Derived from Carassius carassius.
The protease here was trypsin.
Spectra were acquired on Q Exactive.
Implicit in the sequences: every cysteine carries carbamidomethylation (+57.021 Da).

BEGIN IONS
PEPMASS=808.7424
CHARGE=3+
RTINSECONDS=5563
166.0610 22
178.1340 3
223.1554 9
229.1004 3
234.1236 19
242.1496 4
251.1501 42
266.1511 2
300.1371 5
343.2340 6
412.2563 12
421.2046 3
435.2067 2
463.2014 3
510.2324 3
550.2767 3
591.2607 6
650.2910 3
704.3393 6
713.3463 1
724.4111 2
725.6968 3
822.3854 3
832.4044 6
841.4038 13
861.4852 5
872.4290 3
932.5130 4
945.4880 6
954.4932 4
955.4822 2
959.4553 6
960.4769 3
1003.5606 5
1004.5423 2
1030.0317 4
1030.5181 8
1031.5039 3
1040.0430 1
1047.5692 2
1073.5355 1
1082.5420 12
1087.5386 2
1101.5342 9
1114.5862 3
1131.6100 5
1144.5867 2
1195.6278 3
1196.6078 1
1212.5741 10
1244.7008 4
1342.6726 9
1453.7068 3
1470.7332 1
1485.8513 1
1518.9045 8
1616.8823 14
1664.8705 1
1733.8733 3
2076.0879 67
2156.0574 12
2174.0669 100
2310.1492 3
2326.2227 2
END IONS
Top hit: IHPMAYQLQLQAASSFKS[Phospho]PVK
Est. probability: 0.99
PTMs: phosphorylation on S18 | Calculated monoisotopic mass: 2423.2073 Da | Precursor error: -0.8 ppm | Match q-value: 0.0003 | Source protein: Casein kinase II subunit beta (LOC113119509, A0A6P6RH92)
Annotation:
y3 343.2340
y4 510.2324
y7 872.4290
y8 959.4553
y10 1101.5342
y12 1342.6726
y13 1470.7332
y19 2174.0669
y19(2+) 1087.5386
b2 251.1501
b5 550.2767
b6 713.3463
b7 841.4038
b7(2+) 421.2046
b8 954.4932
b9 1082.5420
b10 1195.6278
y4-H3PO4 412.2563
y8-H3PO4 861.4852
y9-H3PO4 932.5130
y10-H3PO4 1003.5606
y11-H3PO4 1131.6100
y11-NH3 1212.5741
y12-H3PO4 1244.7008
y13-NH3 1453.7068
y14-H3PO4 1485.8513
y19-H3PO4 2076.0879
y19-H2O 2156.0574
a2 223.1554
internal PM 229.1004
internal QL 242.1496
internal PMA 300.1371
internal PMAY 463.2014
internal PMAYQ 591.2607
internal PMAYQL 704.3393